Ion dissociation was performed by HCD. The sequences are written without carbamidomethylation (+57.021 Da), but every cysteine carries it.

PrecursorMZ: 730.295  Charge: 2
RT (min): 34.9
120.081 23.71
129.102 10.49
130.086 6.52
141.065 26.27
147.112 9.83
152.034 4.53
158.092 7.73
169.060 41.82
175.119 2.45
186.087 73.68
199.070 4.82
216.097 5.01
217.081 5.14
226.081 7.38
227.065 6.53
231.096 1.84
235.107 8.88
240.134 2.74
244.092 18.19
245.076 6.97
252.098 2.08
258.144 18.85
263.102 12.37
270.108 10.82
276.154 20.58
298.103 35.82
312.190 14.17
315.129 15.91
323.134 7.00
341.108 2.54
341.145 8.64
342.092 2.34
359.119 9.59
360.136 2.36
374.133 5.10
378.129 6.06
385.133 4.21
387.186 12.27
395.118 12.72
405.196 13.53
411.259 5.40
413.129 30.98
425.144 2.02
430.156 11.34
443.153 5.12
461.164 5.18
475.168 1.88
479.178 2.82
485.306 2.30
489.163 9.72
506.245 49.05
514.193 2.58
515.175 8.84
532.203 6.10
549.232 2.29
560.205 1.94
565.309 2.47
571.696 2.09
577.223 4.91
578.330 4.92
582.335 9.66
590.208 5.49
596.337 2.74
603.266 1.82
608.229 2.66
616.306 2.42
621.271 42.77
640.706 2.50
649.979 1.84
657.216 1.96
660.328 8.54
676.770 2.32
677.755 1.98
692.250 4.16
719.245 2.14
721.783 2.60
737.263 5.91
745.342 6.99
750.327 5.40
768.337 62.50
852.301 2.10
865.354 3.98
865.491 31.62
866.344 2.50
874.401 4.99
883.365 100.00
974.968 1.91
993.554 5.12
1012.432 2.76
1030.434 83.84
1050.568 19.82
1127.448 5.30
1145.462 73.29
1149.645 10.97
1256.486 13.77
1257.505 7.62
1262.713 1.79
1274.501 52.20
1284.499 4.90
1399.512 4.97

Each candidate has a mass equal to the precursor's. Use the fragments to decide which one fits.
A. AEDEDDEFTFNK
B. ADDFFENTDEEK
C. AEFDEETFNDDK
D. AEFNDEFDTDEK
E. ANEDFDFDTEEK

E fits best. b and y ion matches: 1 for A, 4 for B, 1 for C, 4 for D and 15 for E.

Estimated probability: 0.99
Ion assignments: 120.08: immonium F, 129.10: y1-H2O, 130.09: y1-NH3, 147.11: y1, 158.09: a2, 169.06: b2-NH3, 186.09: b2, 199.07: internal-DT-H2O, 216.10: internal-NE-CO, 217.08: internal-DT, 226.08: internal-NE-H2O, 227.07: internal-ED-H2O, 231.10: internal-TE, 235.11: internal-DF-CO, 244.09: internal-NE, 245.08: internal-ED, 258.14: y2-H2O, 263.10: internal-DF, 276.15: y2, 298.10: b3-NH3, 315.13: b3, 341.11: internal-NED-H2O, 359.12: internal-NED, 360.14: internal-TEE, 378.13: internal-DFD, 387.19: y3-H2O, 405.20: y3, 413.13: b4-NH3, 430.16: b4, 475.17: internal-DTEE, 479.18: internal-DFDT, 506.25: y4, 549.23: a5, 577.22: b5, 603.27: y5-H2O, 621.27: y5, 692.25: b6, 721.78: precursor-NH3++, 750.33: y6-H2O, 768.34: y6, 865.35: y7-H2O, 866.34: y7-NH3, 883.37: y7, 1012.43: y8-H2O, 1030.43: y8, 1127.45: y9-H2O, 1145.46: y9, 1256.49: y10-H2O, 1274.50: y10